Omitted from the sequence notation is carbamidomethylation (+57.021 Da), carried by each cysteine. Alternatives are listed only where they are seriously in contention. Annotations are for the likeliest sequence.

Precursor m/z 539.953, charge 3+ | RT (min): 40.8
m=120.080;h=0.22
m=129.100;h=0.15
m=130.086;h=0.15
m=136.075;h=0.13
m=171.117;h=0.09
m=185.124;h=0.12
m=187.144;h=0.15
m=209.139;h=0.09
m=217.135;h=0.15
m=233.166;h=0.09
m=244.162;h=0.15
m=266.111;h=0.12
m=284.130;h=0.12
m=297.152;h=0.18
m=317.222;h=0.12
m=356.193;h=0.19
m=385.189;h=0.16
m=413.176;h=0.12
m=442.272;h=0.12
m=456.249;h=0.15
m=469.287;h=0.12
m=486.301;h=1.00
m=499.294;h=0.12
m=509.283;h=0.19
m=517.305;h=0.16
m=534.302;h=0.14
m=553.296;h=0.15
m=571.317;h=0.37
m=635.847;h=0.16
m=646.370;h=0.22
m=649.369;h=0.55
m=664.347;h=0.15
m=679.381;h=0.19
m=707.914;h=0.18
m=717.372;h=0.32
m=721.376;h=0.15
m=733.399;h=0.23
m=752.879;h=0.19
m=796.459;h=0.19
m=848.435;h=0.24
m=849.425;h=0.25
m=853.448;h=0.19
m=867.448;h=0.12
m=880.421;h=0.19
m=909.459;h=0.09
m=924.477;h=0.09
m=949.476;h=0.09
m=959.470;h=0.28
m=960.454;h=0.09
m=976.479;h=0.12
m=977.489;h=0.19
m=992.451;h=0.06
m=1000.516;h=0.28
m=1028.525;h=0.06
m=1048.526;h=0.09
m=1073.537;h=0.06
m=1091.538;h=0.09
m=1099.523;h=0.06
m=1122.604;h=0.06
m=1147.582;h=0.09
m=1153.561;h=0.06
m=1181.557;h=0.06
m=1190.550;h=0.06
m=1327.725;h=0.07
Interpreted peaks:
- y2 +PK, 244.16
- y4 +QH, 509.28
- y6 +GL, 679.38
- y8 +SS, 853.45
- y9 +F, 1000.52
- y10 +F, 1147.58
- y13^2+ +GQT, 717.37
- y1-18, 129.10
- y1-17, 130.09
- b11-18, 1091.54
- immonium F, 120.08
Call: AIGQTFFSSGLQHPK
Confidence: firm
Not ruled out: none found
Formula: C74H112N20O21

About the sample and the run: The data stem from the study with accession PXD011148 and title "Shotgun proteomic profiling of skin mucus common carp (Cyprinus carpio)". Origin (species): Cyprinus carpio. The sample: material: skin mucus; treatment: Ichthyophthirius multifiliis exposure by cohabitation; time: 1 day post-exposure; group: exposed 1 day. The sample was digested using trypsin. Instrument | TripleTOF 5600.